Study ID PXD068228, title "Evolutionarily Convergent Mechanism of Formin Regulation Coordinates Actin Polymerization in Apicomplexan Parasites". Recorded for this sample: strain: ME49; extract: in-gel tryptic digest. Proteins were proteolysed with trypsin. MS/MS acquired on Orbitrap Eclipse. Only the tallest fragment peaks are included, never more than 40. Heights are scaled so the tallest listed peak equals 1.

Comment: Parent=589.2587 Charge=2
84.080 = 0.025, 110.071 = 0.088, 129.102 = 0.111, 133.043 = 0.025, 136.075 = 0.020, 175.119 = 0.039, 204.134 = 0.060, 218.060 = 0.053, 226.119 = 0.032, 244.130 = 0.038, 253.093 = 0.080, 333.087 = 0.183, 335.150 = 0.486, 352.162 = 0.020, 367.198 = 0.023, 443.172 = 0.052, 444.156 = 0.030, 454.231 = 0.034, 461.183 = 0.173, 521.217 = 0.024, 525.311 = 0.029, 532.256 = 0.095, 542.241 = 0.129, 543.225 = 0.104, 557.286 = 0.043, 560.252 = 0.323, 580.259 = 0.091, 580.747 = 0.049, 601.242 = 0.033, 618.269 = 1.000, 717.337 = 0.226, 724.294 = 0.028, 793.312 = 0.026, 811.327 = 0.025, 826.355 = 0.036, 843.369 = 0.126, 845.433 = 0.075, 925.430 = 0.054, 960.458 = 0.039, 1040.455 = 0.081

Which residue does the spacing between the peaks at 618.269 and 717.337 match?
The separation is 99.068, consistent with valine (V) at residue mass 99.068.

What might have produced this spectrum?
C[Carbamidomethyl]GDKVPADC[Carbamidomethyl]R - 99%

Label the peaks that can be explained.
618.269,y5
335.150,y2
560.252,b5
717.337,y6
333.087,b3
461.183,b4
542.241,b5-H2O
843.369,b8
543.225,b5-NH3
532.256,a5
580.259,prec-H2O(2+)
845.433,y7
218.060,b2
443.172,b4-H2O
580.747,prec-NH3(2+)
175.119,y1
960.458,y8
244.130,internal DK
601.242,y5-NH3
444.156,b4-NH3
133.043,a1
84.080,imm(K-NH3)
521.217,y4

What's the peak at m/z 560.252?
The signal at m/z 560.252 corresponds to b5, namely the first 5 residues (CGDKV), charge 1+.

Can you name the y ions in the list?
y1, y2, y4, y5, y6, y7 and y8.

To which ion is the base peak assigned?
The peak at m/z 618.269 is assigned to y5, which represents the last 5 residues (PADCR), charge 1+.

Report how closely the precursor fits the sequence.
Taking 589.2581 as the calculated m/z, the error equals +1.1 ppm.